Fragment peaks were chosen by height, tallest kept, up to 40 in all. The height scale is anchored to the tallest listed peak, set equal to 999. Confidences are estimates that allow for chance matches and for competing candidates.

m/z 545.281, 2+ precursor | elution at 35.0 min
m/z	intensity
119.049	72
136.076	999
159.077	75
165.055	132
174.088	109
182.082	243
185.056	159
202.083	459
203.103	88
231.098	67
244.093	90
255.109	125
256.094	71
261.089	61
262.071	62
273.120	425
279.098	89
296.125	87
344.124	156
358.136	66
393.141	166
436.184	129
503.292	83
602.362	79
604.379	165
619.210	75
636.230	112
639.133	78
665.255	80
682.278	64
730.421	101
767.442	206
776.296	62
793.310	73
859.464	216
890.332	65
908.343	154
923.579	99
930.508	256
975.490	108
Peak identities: 503.292 y4, 602.362 y5, 730.421 y6, 859.464 y7, 231.098 b2, 203.103 a2
Ranked matches:
1. TEEQVQRSL	0.90
Matched intensity: 11%
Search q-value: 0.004
Source protein: Epiplakin (EPPK1, P58107)
Likely co-fragmented peptide: NSAYGGDQNY [z=2] - 182.082 y1, 202.083 b2, 273.120 b3, 296.125 y2, 436.184 b4, 665.255 b7, 793.310 b8

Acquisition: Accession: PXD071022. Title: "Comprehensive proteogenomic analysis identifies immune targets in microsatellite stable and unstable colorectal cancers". The sample comes from Homo sapiens. Recorded for this sample: material: primary tumor tissue (large intestine); clinical group: colorectal adenocarcinoma; extract: HLA class I peptides (W6/32 immunoprecipitation). Protease: none. Note that the instrument was Orbitrap Ascend.